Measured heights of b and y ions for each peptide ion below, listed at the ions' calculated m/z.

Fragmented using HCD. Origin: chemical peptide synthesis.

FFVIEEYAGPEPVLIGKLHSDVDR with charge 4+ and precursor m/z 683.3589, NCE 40
- 175.119,47 y1
- 195.111,2 y3++
- 290.146,3 y2
- 295.144,100 b2
- 364.670,9 y6++
- 389.214,32 y3
- 394.213,31 b3
- 421.212,2 y7++
- 483.612,9 y13+++
- 485.259,4 y8++
- 504.241,8 y4
- 507.297,2 b4
- 513.770,25 y9++
- 570.312,19 y10++
- 591.273,26 y5
- 626.854,31 y11++
- 636.339,4 b5
- 676.388,10 y12++
- 724.915,43 y13++
- 728.332,36 y6
- 765.382,7 b6
- 781.407,5 b21+++
- 789.436,6 y14++
- 837.962,3 y15++
- 841.416,30 y7
- 866.473,9 y16++
- 901.992,4 y17++
- 969.511,9 y8
- 983.523,3 y18++
- 1026.533,55 y9
- 1139.617,22 y10
- 1252.701,13 y11
- 1351.769,3 y12
- 1448.822,7 y13

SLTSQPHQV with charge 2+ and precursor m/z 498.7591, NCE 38
- 118.086,2 y1
- 201.123,62 b2
- 246.145,19 y2
- 302.171,10 b3
- 383.204,48 y3
- 480.257,100 y4
- 608.315,6 y5
- 695.347,19 y6
- 796.395,31 y7

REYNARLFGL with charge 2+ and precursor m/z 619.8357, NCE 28
- 132.102,19 y1
- 189.123,35 y2
- 286.151,35 b2
- 336.192,33 y3
- 395.701,100 b6++
- 525.778,19 b8++
- 554.288,27 b9++
- 634.294,20 b5
- 953.520,66 y8
- 1082.563,83 y9

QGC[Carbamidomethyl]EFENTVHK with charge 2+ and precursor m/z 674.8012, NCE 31
- 147.113,32 y1
- 186.087,27 b2
- 284.172,100 y2
- 346.118,11 b3
- 383.240,16 y3
- 484.288,12 y4
- 582.261,10 y9++
- 598.331,32 y5
- 601.748,12 b10++
- 610.772,4 y10++
- 727.373,53 y6
- 874.442,73 y7
- 1003.484,34 y8
- 1163.515,16 y9
- 1220.536,15 y10

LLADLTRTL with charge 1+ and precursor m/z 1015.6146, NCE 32
- 227.175,9 b2
- 298.213,2 b3
- 389.251,4 y3
- 413.239,24 b4
- 490.298,12 y4
- 526.324,7 b5
- 603.382,100 y5
- 627.371,4 b6
- 718.409,6 y6
- 783.472,25 b7
- 789.446,3 y7
- 884.520,8 b8
- 902.531,63 y8

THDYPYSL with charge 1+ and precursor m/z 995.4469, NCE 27
- 239.114,28 b2
- 354.141,76 b3
- 479.250,40 y4
- 517.204,100 b4
- 614.257,8 b5
- 642.313,24 y5
- 777.320,15 b6
- 864.352,11 b7

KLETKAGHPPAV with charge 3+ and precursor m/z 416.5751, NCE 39
- 118.086,33 y1
- 189.123,11 y2
- 242.186,6 b2
- 286.176,46 y3
- 371.229,6 b3
- 383.229,100 y4
- 388.724,1 y8++
- 433.248,42 b8++
- 439.248,1 y9++
- 472.277,4 b4
- 481.775,12 b9++
- 520.288,2 y5
- 530.301,2 b10++
- 565.819,1 b11++
- 577.309,2 y6
- 600.372,1 b5
- 648.346,7 y7
- 728.430,1 b7
- 776.441,1 y8
- 865.489,5 b8
- 877.489,1 y9

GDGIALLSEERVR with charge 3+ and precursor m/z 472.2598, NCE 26
- 173.056,4 b2
- 175.119,1 y1
- 215.648,1 y3++
- 230.077,4 b3
- 274.187,1 y2
- 280.169,1 y4++
- 343.161,1 b4
- 344.690,1 y5++
- 388.206,3 y6++
- 414.198,1 b5
- 430.288,1 y3
- 444.749,8 y7++
- 501.291,17 y8++
- 536.809,100 y9++
- 559.331,1 y4
- 593.351,4 y10++
- 621.862,29 y11++
- 679.375,1 y12++
- 775.406,1 y6
- 888.490,1 y7

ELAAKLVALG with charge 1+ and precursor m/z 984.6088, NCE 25
- 314.171,5 b3
- 385.208,9 b4
- 513.303,14 b5
- 600.408,5 y6
- 626.387,39 b6
- 671.445,4 y7
- 725.456,64 b7
- 742.482,2 y8
- 796.493,50 b8
- 909.577,100 b9

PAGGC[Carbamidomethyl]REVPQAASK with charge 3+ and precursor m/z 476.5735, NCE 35
- 147.113,16 y1
- 169.097,15 b2
- 226.119,15 b3
- 234.145,24 y2
- 283.140,2 b4
- 301.169,3 y6++
- 305.182,9 y3
- 364.661,6 b7++
- 376.219,10 y4
- 414.195,13 b8++
- 462.721,4 b9++
- 526.751,13 b10++
- 562.269,13 b11++
- 601.330,19 y6
- 601.801,3 y11++
- 630.312,62 y12++
- 665.830,100 y13++
- 728.314,3 b7
- 827.383,9 b8

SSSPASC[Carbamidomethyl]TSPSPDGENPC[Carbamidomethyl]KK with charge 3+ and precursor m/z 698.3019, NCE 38
- 147.113,26 y1
- 175.071,28 b2
- 275.208,17 y2
- 323.671,11 y5++
- 416.703,15 y7++
- 435.238,12 y3
- 522.743,85 y9++
- 532.291,68 y4
- 566.259,19 y10++
- 614.785,30 y11++
- 646.334,16 y5
- 658.301,14 y12++
- 832.398,62 y7
- 916.401,16 y17++
- 947.425,41 y8
- 1044.478,100 y9
- 1131.510,25 y10
- 1228.563,54 y11
- 1315.595,14 y12
- 1416.642,17 y13

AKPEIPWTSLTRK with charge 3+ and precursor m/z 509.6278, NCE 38
- 147.113,2 y1
- 200.139,15 b2
- 259.176,1 y4++
- 297.192,2 b3
- 302.692,4 y5++
- 303.214,3 y2
- 353.216,2 y6++
- 404.262,12 y3
- 426.235,2 b4
- 446.256,2 y7++
- 494.782,19 y8++
- 517.346,13 y4
- 539.319,6 b5
- 551.324,4 y9++
- 604.378,39 y5
- 636.372,3 b6
- 664.372,1 y11++
- 705.425,48 y6
- 822.451,2 b7
- 891.505,20 y7
- 988.557,100 y8
- 1101.641,8 y9
- 1230.684,3 y10

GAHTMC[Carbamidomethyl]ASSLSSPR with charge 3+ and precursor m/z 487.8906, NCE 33
- 129.066,2 b2
- 175.119,9 y1
- 249.610,1 b5++
- 266.125,6 b3
- 272.172,8 y2
- 280.164,3 y5++
- 329.625,5 b6++
- 359.204,18 y3
- 365.144,5 b7++
- 367.172,8 b4
- 408.660,3 b8++
- 446.236,100 y4
- 498.213,6 b5
- 559.320,31 y5
- 646.352,39 y6
- 658.244,10 b6
- 729.281,12 b7
- 733.384,19 y7
- 804.421,4 y8
- 816.313,3 b8
- 903.345,4 b9

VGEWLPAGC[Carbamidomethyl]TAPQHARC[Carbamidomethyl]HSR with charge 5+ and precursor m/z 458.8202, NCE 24
- 157.097,4 b2
- 175.119,1 y1
- 187.085,1 y4+++
- 286.140,10 b3
- 383.521,15 y9+++
- 393.693,2 y6++
- 407.200,2 y10+++
- 440.883,4 y11+++
- 462.222,9 y7++
- 472.219,15 b4
- 494.226,11 y12+++
- 513.234,17 y13+++
- 526.252,4 y8++
- 536.913,13 y14+++
- 569.263,100 y15+++
- 574.778,78 y9++
- 585.303,24 b5
- 606.958,4 y16+++
- 610.297,21 y10++
- 660.821,37 y11++
- 682.356,2 b6
- 740.836,6 y12++
- 753.393,1 b7
- 769.347,28 y13++
- 804.865,19 y14++
- 853.392,1 y15++